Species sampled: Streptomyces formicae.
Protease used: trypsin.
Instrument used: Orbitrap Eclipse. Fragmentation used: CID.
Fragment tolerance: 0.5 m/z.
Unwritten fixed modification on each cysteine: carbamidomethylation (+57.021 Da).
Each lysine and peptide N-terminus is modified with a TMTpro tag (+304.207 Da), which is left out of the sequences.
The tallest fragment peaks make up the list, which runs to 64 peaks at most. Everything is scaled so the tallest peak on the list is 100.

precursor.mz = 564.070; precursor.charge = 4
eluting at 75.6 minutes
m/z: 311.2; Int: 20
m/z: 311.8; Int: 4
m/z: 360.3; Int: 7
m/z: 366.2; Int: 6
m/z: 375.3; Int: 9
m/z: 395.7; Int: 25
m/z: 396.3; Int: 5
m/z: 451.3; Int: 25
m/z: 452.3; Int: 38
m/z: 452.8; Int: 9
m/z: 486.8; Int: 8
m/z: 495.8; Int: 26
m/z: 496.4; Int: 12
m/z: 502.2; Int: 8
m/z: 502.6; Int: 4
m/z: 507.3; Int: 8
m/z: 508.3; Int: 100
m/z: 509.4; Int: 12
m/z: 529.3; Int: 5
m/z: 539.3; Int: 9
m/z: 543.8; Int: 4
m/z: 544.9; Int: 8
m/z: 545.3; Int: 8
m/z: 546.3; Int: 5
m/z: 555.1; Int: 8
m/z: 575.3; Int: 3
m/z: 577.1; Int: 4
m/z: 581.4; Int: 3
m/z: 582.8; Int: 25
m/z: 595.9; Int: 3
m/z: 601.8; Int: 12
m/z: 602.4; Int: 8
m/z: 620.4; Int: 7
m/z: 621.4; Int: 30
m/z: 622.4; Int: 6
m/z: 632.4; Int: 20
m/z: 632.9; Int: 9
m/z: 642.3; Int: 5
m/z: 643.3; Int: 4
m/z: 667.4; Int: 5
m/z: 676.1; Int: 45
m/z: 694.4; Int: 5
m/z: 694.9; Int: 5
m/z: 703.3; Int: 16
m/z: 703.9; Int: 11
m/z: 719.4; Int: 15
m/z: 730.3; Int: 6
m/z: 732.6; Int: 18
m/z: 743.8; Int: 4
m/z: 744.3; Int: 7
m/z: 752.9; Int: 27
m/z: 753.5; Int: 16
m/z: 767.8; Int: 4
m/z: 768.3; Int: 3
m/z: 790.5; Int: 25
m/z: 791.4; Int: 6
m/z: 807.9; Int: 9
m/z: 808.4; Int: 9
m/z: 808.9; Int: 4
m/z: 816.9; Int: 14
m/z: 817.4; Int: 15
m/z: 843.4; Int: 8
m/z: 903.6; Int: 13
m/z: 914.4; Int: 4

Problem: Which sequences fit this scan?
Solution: IDSVALSNGDEVQIGK
ID confidence: very high, 99%
Alternatives: none close

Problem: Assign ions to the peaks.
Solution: 508.3 [y2], 676.1 [y10²⁺], 452.3 [b6²⁺], 621.4 [y3], 752.9 [b12²⁺], 790.5 [b5], 451.3 [y1], 632.4 [y9²⁺], 732.6 [y11²⁺], 703.3 [b11²⁺], 719.4 [b4], 816.9 [b13²⁺], 903.6 [b6], 509.4 [y2 M+1], 375.3 [y4²⁺], 807.9 [b13-H2O²⁺], 602.4 [b3-H2O], 620.4 [b3], 791.4 [b5 M+1], 622.4 [y3 M+1], 575.3 [y8²⁺], 581.4 [b9²⁺]

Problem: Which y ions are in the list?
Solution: y1, y2, y3, y4, y8, y9, y10 and y11.

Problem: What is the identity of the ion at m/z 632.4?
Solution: The annotation at m/z 632.4 is y9²⁺, which stands for the last 9 residues (NGDEVQIGK), charge 2+.